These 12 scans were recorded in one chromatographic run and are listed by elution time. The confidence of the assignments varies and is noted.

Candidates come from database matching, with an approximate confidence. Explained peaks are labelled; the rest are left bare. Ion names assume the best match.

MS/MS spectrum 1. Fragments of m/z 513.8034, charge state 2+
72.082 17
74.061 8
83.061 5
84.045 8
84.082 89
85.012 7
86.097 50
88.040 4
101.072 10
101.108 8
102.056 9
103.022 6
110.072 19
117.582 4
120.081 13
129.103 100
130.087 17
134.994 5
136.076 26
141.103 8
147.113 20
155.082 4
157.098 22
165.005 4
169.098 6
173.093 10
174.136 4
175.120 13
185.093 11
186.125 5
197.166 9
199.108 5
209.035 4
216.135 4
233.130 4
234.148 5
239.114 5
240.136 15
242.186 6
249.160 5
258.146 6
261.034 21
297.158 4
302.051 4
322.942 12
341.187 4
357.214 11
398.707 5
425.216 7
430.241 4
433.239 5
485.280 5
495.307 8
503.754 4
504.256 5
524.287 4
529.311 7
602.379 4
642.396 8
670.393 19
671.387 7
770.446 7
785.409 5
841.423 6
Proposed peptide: unassigned

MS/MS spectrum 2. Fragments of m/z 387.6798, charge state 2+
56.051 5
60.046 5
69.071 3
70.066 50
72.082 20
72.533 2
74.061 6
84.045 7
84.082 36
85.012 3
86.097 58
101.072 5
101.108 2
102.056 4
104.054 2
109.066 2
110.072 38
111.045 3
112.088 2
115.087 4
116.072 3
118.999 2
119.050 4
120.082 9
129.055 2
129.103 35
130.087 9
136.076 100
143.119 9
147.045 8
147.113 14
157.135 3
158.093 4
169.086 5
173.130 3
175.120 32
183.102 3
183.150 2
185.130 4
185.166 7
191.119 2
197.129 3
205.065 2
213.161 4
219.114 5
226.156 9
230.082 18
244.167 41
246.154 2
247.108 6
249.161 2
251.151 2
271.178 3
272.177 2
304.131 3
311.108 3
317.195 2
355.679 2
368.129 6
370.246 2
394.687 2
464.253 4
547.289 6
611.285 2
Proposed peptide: no reliable match

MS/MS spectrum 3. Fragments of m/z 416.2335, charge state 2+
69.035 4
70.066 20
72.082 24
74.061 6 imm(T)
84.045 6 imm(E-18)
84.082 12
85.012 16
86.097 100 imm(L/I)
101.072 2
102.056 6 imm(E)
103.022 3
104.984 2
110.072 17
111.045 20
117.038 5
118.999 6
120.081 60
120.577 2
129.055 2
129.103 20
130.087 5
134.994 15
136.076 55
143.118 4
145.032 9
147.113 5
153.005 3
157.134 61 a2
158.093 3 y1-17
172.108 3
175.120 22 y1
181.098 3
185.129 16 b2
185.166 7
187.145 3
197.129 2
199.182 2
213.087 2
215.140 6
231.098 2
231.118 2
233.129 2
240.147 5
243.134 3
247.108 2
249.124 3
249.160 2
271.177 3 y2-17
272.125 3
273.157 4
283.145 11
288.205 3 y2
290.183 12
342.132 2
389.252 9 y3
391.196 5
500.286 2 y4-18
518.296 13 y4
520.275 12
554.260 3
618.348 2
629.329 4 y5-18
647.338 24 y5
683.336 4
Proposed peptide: ALEETIR
Probability correct: 0.90
Alternative assignments: none
Precursor mass error: +3.2 ppm

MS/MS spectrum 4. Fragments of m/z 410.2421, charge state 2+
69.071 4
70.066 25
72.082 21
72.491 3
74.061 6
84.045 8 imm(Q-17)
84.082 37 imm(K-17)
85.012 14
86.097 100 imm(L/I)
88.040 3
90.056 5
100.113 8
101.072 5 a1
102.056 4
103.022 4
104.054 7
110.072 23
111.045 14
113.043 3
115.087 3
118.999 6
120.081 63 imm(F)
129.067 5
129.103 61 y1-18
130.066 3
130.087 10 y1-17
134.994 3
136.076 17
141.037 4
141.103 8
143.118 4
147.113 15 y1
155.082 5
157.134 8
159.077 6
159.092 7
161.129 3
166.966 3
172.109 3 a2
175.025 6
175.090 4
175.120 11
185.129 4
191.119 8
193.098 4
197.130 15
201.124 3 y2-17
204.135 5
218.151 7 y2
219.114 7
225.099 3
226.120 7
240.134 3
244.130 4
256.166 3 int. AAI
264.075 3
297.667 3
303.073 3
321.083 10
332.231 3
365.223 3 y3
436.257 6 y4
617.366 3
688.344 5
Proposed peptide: QAAIAFAK
Probability correct: 0.50
Alternative assignments: none

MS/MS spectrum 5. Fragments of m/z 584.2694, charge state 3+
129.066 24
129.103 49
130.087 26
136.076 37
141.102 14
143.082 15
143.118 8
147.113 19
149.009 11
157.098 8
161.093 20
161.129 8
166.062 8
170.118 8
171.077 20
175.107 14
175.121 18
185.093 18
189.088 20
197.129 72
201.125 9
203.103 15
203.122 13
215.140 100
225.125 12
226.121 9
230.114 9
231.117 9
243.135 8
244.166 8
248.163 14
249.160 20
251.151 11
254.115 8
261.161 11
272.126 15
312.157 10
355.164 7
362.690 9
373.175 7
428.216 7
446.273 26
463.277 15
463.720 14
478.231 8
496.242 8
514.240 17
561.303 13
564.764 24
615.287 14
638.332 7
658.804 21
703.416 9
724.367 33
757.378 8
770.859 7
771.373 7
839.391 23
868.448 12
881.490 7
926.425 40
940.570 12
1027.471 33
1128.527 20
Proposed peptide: unknown

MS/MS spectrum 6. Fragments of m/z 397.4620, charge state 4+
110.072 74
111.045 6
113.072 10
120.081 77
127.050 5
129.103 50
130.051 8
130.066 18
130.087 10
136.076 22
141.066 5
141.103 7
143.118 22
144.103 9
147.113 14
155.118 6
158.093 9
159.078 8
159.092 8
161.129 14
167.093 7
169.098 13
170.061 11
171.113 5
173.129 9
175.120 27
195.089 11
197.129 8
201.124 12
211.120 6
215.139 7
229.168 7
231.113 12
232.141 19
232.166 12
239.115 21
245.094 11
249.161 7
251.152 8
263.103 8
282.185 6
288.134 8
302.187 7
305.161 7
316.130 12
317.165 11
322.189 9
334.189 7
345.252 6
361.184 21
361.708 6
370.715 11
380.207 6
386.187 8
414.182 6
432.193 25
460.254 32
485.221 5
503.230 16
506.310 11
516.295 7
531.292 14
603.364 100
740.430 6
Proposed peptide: unassigned
Part of the spectrum fits: KGMDAELTHPAIFR (4+), giving 175.12 = y1, 317.17 = b3, 322.19 = y2, 432.19 = b4, 503.23 = b5, 506.31 = y4, 603.36 = y5

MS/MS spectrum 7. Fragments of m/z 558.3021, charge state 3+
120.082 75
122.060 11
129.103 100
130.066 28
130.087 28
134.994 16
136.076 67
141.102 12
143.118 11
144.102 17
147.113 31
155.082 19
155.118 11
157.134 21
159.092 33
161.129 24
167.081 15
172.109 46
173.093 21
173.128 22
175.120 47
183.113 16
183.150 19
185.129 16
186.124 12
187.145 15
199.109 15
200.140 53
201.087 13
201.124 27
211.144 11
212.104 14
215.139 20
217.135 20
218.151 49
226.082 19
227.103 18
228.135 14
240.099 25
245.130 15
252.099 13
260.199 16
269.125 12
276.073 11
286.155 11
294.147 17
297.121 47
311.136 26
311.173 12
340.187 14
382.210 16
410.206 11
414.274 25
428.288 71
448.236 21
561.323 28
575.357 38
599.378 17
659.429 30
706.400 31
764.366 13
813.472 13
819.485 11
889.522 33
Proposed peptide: not identified

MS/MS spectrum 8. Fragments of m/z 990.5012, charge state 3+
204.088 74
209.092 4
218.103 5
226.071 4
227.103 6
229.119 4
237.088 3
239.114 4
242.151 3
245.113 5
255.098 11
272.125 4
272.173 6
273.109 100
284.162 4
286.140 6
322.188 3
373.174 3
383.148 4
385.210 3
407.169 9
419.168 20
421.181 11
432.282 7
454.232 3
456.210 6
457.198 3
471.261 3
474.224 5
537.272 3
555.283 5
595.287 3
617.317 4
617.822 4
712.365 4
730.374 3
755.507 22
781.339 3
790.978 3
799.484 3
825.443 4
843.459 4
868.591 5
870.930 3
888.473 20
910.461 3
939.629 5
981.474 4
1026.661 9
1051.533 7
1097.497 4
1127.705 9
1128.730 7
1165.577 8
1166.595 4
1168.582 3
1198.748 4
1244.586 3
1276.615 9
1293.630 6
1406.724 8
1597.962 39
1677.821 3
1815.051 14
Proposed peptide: unassigned
Part of the spectrum fits: TSIGDVIQNYPETESVVK (2+), giving 432.28 = y4, 888.47 = y8, 1051.53 = y9, 1165.58 = y10, 1293.63 = y11, 1406.72 = y12

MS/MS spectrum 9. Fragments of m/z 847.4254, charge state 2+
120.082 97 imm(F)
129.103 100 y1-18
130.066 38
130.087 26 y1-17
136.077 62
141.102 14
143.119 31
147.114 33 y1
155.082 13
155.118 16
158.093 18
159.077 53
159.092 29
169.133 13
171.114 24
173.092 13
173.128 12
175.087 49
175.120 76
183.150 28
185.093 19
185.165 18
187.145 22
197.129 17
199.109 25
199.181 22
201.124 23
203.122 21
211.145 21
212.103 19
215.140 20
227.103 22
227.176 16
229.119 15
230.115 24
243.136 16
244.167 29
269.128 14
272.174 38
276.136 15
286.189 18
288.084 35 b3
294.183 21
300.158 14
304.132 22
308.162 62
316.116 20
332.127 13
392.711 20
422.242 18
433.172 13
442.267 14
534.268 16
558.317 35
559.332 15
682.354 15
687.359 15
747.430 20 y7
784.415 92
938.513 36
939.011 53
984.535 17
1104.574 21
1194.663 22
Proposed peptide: DGDFGENIVTSGIELK
Probability correct: 0.45
Alternative assignments: none

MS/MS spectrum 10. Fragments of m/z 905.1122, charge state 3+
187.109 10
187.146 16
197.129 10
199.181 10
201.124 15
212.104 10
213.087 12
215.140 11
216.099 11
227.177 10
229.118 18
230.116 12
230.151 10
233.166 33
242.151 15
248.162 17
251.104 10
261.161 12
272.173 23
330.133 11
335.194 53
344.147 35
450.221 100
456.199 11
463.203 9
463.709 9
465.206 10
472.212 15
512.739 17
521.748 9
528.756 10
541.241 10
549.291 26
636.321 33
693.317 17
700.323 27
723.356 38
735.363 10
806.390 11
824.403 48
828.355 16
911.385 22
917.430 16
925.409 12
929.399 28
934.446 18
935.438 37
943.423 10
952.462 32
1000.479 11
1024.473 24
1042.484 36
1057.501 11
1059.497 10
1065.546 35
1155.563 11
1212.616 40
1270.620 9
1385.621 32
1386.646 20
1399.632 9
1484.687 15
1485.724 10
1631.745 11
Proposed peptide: no peptide assigned

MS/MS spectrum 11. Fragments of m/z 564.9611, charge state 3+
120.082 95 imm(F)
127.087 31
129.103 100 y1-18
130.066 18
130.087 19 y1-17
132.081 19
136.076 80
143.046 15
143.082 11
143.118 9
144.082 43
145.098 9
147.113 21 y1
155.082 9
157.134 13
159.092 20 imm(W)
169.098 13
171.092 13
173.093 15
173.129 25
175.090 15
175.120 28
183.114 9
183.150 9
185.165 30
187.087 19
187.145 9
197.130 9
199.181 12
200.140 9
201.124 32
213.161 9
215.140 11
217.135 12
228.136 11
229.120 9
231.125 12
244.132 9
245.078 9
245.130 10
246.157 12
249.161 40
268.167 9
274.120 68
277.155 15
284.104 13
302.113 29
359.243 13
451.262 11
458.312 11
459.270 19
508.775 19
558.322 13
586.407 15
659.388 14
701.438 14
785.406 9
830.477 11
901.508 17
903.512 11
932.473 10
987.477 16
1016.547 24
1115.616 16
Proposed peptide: EGVSFNLDWKEIQK
Probability correct: 0.40
Alternative assignments: none

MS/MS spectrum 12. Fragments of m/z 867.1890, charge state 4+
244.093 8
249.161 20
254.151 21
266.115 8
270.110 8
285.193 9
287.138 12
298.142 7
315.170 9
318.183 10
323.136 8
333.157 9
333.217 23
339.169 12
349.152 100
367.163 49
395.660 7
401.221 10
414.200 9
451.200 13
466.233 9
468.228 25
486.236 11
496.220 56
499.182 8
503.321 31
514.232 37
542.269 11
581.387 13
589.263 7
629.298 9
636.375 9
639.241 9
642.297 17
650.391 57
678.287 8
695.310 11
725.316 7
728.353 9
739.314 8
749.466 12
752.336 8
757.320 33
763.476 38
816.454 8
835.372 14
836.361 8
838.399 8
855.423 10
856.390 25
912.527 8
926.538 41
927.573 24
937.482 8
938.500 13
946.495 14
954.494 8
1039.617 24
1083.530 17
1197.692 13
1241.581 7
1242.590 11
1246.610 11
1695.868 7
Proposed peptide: unknown

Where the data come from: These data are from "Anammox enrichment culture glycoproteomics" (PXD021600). Organisms in this study: Candidatus Kuenenia stuttgartensis and Candidatus Brocadia sapporoensis. Experimental condition: material: enrichment culture biomass. Proteolysis was carried out with trypsin. Fragmentation: HCD; instrument: Q Exactive.